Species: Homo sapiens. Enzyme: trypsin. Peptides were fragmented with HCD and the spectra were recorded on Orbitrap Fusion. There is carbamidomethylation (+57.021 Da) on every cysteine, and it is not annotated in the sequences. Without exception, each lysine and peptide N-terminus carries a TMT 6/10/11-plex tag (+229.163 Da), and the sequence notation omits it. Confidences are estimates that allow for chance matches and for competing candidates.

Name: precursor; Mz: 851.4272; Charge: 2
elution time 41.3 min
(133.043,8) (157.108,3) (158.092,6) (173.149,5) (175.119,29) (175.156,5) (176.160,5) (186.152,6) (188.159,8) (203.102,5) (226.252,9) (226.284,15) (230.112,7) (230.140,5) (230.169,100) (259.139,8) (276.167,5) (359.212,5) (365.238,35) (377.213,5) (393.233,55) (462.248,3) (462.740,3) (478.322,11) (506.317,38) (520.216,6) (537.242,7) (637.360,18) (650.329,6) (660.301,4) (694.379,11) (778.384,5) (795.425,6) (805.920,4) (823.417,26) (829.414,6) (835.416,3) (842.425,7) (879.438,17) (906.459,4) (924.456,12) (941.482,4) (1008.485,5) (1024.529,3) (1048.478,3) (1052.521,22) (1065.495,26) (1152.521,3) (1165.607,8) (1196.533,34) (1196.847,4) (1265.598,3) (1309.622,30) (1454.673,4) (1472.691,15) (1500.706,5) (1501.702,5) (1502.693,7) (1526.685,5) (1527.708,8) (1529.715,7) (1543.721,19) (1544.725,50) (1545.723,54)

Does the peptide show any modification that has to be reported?
The answer is no.

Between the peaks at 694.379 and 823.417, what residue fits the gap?
Gap 129.038: glutamate (E), residue mass 129.043.

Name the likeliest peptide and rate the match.
- YLMGETQLCTTR: 99%

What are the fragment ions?
ion	m/z
y1	175.119
y2	276.167
y3	377.213
y4	537.242
y5	650.329
y6	778.384
y7	879.438
y8	1008.485
y9	1065.495
y10	1196.533
y11	1309.622
b1	393.233
b2	506.317
b3	637.360
b4	694.379
b5	823.417
b6	924.456
b7	1052.521
b8	1165.607
y1-H2O	157.108
y1-NH3	158.092
y2-NH3	259.139
y4-NH3	520.216
y9-NH3	1048.478
b6-H2O	906.459
a1	365.238
a2	478.322
a5	795.425
a7	1024.529
parent-H2O++	842.425
TT internal	203.102
TQ internal	230.112
Imm-C(cam)	133.043
whole tag	230.169

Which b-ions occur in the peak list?
b1, b2, b3, b4, b5, b6, b7 and b8.

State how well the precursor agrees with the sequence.
-1.8 ppm, based on a calculated m/z of 851.4287.

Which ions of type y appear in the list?
y1, y2, y3, y4, y5, y6, y7, y8, y9, y10 and y11.

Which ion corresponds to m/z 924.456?
Ion: b6. m/z: 924.456. Corresponds to the first 6 residues (YLMGET), charge 1+.